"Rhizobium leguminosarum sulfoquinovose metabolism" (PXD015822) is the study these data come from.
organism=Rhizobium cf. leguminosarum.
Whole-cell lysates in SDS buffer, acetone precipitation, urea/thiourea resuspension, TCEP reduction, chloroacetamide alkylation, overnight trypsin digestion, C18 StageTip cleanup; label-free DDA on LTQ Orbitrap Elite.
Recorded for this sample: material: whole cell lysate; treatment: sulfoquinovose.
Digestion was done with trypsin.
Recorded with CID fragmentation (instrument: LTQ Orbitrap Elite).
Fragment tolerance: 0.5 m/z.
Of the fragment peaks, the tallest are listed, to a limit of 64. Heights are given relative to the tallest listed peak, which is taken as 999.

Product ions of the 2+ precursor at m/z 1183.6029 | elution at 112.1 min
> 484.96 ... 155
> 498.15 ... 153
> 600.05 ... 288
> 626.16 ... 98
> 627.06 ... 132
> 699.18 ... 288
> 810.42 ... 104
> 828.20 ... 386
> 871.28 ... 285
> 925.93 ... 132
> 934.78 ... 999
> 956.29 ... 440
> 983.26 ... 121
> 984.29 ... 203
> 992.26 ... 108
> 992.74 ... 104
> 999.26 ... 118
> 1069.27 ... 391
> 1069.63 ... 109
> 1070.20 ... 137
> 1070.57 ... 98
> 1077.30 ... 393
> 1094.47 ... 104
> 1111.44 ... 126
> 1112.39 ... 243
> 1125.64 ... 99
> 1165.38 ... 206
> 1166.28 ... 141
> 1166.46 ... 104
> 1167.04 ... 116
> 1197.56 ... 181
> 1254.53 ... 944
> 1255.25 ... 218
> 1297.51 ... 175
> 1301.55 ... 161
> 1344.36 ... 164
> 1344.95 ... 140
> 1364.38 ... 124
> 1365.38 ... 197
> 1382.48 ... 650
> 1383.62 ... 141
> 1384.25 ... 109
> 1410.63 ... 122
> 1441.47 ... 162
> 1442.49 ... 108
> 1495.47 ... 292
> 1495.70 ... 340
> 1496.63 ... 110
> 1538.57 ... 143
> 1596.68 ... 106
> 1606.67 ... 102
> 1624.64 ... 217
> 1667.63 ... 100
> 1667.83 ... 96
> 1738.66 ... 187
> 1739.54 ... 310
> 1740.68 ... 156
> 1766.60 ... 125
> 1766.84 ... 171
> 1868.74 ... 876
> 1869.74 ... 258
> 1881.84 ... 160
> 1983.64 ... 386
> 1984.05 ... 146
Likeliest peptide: LVGIDPFELQGQLQEVDYFR
Probability correct: 0.99
Elemental formula: C109H164N26O33; Mass error: -1.8 ppm; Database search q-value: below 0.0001
Interpreted peaks: {"934.78": "y15^2", "1254.53": "y10", "1868.74": "y15", "1382.48": "y11", "956.29": "y7", "1077.30": "y18^2", "1069.27": "y8", "1983.64": "y16", "828.20": "y6", "1495.70": "y12", "600.05": "y4", "699.18": "y5", "871.28": "b8", "1869.74": "y15+i", "1112.39": "b10", "1624.64": "y13", "984.29": "b9", "1197.56": "y9", "1297.51": "b12", "1766.84": "b16", "1881.84": "b17", "484.96": "y3", "498.15": "b5", "1538.57": "b14", "1383.62": "y11+i", "925.93": "y15-H2O^2", "1410.63": "b13", "1496.63": "y12+i", "992.26": "y16^2", "1094.47": "b10-H2O", "1667.63": "b15"}